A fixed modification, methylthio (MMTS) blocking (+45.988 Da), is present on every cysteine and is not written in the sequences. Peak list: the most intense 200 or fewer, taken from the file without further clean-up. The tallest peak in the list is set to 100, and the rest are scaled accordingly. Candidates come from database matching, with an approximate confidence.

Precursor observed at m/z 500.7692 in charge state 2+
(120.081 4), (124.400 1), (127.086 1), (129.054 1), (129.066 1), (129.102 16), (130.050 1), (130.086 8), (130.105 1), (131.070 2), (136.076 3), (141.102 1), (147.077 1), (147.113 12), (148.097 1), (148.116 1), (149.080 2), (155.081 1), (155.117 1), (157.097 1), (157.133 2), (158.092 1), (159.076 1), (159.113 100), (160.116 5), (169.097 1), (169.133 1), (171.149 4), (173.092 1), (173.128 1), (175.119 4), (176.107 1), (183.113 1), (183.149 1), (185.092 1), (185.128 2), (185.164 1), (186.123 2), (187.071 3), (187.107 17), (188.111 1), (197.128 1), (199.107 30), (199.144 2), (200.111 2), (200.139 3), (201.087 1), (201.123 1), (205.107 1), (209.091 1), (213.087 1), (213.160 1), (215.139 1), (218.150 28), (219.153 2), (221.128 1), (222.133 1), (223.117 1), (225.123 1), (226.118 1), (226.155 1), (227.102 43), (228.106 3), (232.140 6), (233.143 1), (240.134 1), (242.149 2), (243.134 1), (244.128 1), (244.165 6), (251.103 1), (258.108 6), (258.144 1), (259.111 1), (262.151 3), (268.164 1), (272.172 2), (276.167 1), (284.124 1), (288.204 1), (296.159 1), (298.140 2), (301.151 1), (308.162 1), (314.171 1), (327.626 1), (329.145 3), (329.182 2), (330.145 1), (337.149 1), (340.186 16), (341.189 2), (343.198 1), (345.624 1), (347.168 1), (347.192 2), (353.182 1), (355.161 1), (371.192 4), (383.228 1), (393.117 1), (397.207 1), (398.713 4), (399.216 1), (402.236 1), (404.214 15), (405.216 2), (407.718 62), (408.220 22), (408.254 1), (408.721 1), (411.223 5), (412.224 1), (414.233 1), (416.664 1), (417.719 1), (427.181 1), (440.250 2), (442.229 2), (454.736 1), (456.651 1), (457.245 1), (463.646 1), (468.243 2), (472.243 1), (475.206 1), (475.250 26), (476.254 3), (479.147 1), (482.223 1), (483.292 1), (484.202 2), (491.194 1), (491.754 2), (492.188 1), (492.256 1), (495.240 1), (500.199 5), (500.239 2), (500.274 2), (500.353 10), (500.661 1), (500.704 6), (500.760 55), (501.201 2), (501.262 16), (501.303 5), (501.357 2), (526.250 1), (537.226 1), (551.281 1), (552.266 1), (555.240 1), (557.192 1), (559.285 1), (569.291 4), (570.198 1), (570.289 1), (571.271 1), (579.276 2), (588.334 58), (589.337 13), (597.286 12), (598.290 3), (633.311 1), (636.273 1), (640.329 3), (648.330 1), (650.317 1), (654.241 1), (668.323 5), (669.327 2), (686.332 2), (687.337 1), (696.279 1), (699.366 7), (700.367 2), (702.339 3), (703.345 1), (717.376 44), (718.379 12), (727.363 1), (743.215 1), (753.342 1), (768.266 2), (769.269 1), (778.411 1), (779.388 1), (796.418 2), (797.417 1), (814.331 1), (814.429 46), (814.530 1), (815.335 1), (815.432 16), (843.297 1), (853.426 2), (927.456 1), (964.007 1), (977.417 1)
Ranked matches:
- SVPELAGEAK | very strong, 99%
Mods: none
Chemical formula: C43H73N11O16
Mass error: +0.2 ppm
Intensity explained: 72%
Cleavages seen: 8 of 9
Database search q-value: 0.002
Observed mass: 999.524 Da
Peak identities:
y1: 147.11
y2: 218.15
y3: 347.19
y4: 404.21
y5: 475.25
y6: 588.33
y7: 717.38
y8: 814.43
y8²⁺: 407.72
b2: 187.11
y1-H2O: 129.10
y1-NH3: 130.09
y2-H2O: 200.14
y2-NH3: 201.12
y3-H2O: 329.18
y7-H2O: 699.37
y8-H2O: 796.42
y8-H2O²⁺: 398.71
b2-H2O: 169.10
a2: 159.11
internal-AG: 129.07
internal-LA-CO: 157.13
internal-GE-CO: 159.08
internal-VP-CO: 169.13
internal-EA-CO: 173.09
internal-LA: 185.13
internal-GE: 187.07
internal-VP: 197.13
internal-PE-CO: 199.11
internal-EA: 201.09
internal-PE-H2O: 209.09
internal-EL-CO: 215.14
internal-EL-H2O: 225.12
internal-PE: 227.10
internal-LAG: 242.15
internal-EL: 243.13
internal-AGE: 258.11
internal-ELA-H2O: 296.16
internal-ELA: 314.17
internal-AGEA: 329.15
internal-PEL: 340.19
internal-ELAG: 371.19
internal-PELA: 411.22
internal-PELAG: 468.24
internal-PELAGE: 597.29
y1-H2O M+1: 130.11
y1 M+1: 148.12
a2 M+1: 160.12
b2 M+1: 188.11
internal-PE-CO M+1: 200.11
y2 M+1: 219.15
internal-PE M+1: 228.11
internal-AGE M+1: 259.11
internal-AGEA M+1: 330.15
internal-PEL M+1: 341.19
y8-H2O²⁺ M+1: 399.22
y4 M+1: 405.22
y8²⁺ M+1: 408.22
y8²⁺ M+2: 408.72
internal-PELA M+1: 412.22
y5 M+1: 476.25
y6 M+1: 589.34
internal-PELAGE M+1: 598.29
y7-H2O M+1: 700.37
y7 M+1: 718.38
y8-H2O M+1: 797.42
y8 M+1: 815.43

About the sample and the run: Sample source (organism): Marchantia polymorpha. Proteolytic enzyme: trypsin. Instrument: Orbitrap Exploris 480; fragmentation: HCD.